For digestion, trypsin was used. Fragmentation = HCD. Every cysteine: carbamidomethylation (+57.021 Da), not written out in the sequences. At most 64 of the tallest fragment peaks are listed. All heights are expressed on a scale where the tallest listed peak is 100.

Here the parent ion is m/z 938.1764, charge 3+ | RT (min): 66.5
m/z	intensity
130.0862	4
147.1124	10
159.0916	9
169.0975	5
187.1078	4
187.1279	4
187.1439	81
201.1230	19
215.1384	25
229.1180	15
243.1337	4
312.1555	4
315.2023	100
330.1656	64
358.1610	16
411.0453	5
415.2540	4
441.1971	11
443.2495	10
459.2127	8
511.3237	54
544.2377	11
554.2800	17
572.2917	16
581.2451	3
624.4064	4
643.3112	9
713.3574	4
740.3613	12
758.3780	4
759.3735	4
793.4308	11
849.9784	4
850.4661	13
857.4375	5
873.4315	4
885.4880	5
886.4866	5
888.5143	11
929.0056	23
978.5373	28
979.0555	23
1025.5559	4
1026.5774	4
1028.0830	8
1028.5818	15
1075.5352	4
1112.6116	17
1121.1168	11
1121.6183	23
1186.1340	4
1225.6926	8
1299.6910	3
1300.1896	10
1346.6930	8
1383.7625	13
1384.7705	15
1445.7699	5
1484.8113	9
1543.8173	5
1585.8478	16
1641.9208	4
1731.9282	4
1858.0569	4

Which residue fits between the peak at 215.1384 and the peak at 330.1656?
The gap amounts to 115.0272; the matching residue is aspartate (D) at residue mass 115.0269.

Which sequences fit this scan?
TIDLEWVVSAITTGTISHTYIPVPAK
ID confidence: high

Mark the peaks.
y1-NH3 130.0862
y1 147.1124
imm(W) 159.0916
int PA 169.0975
int VS 187.1078
a2 187.1439
y2-NH3 201.1230
b2 215.1384
int ID 229.1180
int LE 243.1337
b3-H2O 312.1555
y3 315.2023
b3 330.1656
int DLE 358.1610
a4 415.2540
b4 443.2495
y5 511.3237
int DLEW 544.2377
b5-H2O 554.2800
b5 572.2917
y6 624.4064
b6-H2O 740.3613
b6 758.3780
y15 2+ 793.4308
y16 2+ 849.9784
b7 857.4375
y17 2+ 885.4880
y8 888.5143
y18 2+ 929.0056
y19 2+ 978.5373
y20 2+ 1028.0830
y20 2+ iso1 1028.5818
y10 1112.6116
y21 2+ 1121.1168
y21 2+ iso1 1121.6183
y11 1225.6926
y24 2+ 1299.6910
y24 2+ iso1 1300.1896
y13 1383.7625
y13 iso1 1384.7705
y14 1484.8113
y15 1585.8478

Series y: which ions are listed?
y1, y3, y5, y6, y8, y10, y11, y13, y14, y15, y16, y17, y18, y19, y20, y21 and y24.

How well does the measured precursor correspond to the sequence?
The calculated value is m/z 938.1759, and the resulting error is +0.5 ppm.

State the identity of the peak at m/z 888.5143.
The signal at m/z 888.5143 corresponds to y8, namely the last 8 residues (TYIPVPAK), charge 1+.